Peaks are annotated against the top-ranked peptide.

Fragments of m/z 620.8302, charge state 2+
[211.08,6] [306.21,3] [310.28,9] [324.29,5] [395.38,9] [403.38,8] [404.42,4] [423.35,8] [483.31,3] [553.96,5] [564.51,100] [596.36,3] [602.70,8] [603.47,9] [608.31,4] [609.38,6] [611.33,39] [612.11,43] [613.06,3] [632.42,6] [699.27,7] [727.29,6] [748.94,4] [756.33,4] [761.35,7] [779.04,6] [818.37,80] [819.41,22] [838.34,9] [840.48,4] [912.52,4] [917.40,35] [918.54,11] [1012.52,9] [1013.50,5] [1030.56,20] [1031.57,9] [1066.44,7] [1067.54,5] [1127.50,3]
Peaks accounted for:
y3+: 403.38
y5+: 632.42
y6+: 761.35
y7+: 818.37
y8+: 917.40
y9+: 1030.56
y10+: 1127.50
y10++: 564.51
b2+: 211.08
b3+: 324.29
b4+: 423.35
b6+: 609.38
b8+: 838.34
b10+: 1066.44
y9-H2O+: 1012.52
b3-H2O+: 306.21
a4+: 395.38
precursor-H2O++: 612.11
y7+ 13C: 819.41
y8+ 13C: 918.54
y9+ 13C: 1031.57
b10+ 13C: 1067.54
Interpretation: IPLVGENDIDR
P(correct): 0.99
Modified residues: none; Formula: C53H89N15O19; Cleavages seen: 8 of 10; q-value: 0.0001; Residues whose order the peaks leave open: N7-D8, I9-D10

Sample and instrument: The study's record names Bathymodiolus thermophilus and Bathymodiolus azoricus. Sample details: material: gill tissue. Digested with trypsin. Fragments were measured at unit resolution, so match them within 0.5 m/z.